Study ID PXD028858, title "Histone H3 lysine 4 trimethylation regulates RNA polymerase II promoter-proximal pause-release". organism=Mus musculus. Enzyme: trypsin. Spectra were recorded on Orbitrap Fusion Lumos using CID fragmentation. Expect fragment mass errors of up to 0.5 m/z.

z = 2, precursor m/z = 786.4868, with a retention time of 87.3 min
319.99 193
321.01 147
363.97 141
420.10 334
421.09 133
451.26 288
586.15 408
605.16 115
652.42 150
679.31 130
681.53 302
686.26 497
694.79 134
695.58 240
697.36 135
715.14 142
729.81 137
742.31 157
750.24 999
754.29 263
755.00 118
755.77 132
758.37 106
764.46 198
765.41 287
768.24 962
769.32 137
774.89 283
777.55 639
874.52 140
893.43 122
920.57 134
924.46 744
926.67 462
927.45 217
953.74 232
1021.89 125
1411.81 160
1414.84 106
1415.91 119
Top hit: [TMTpro]-SLFLQVEK[TMTpro] 90%
Modifications: a TMTpro tag on the N-terminus and a TMTpro tag on K8
Monoisotopic mass: 1570.9580 Da
Share of listed intensity explained: 17%
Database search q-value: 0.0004
Protein: E3 ubiquitin-protein ligase TRIM71 (Trim71, Q1PSW8)
Protein's organism: Mus musculus
Measured neutral mass: 1570.959 Da
Stretches of unproven order: S1-F3, V6-E7
Assigned peaks:
451.26	y1
652.42	b3
679.31	y3
765.41	b4
777.55	prec-H2O^2+
893.43	b5
920.57	y5